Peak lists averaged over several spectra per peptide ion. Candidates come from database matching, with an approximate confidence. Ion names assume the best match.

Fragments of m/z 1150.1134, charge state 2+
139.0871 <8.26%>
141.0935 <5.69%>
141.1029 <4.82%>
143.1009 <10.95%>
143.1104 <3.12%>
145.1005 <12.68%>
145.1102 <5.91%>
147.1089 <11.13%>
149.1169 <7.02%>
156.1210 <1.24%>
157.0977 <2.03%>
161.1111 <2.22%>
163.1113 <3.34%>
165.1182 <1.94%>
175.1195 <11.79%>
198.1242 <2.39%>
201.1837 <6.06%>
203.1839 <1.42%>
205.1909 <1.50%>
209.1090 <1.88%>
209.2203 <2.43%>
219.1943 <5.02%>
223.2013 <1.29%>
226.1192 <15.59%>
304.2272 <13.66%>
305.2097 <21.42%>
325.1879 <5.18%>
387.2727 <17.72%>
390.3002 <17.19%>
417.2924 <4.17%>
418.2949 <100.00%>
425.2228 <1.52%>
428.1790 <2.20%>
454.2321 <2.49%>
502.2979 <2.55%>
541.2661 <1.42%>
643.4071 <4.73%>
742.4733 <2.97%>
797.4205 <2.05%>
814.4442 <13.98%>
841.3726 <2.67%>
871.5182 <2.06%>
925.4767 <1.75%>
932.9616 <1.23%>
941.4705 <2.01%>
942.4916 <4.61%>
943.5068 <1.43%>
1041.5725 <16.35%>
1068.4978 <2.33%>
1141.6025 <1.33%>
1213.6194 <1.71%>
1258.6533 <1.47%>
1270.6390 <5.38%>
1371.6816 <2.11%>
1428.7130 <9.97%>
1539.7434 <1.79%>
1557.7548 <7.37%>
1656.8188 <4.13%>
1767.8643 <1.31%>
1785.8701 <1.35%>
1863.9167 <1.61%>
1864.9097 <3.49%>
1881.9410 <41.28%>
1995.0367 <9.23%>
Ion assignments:
175.1195,y1
198.1242,int PQ-CO
226.1192,int PQ
305.2097,whole tag
325.1879,int PQV
387.2727,y3
390.3002,a1
418.2949,b1
428.1790,int PSQD
454.2321,int PQVE
502.2979,y4
541.2661,int PSQDL
643.4071,b3
742.4733,b4
797.4205,y7-NH3
814.4442,y7
871.5182,b5
925.4767,y8-NH3
932.9616,y18-NH3²⁺
941.4705,y18²⁺
942.4916,y8
943.5068,y8 13C
1041.5725,y9
1141.6025,parent-NH3²⁺
1213.6194,y11
1258.6533,b10
1270.6390,y12
1371.6816,y13
1428.7130,y14
1539.7434,y15-H2O
1557.7548,y15
1656.8188,y16
1767.8643,y17-NH3
1863.9167,y18-H2O
1864.9097,y18-NH3
1881.9410,y18
What it could be:
- [iTRAQ8plex]-LPQVEGTGGDVQPSQDLVR, 0.99
Modified residues: an iTRAQ 8-plex tag on the N-terminus | Monoisotopic mass: 2298.2122 Da | Matched intensity: 71% | Bonds covered: 13 of 18 | Source protein: Chaperone protein ClpB (clpB, P63284) | Stretches of unproven order: P2-Q3, G9-D10, P13-Q15, L17-V18

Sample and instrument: organism=Escherichia coli. These are HCD spectra.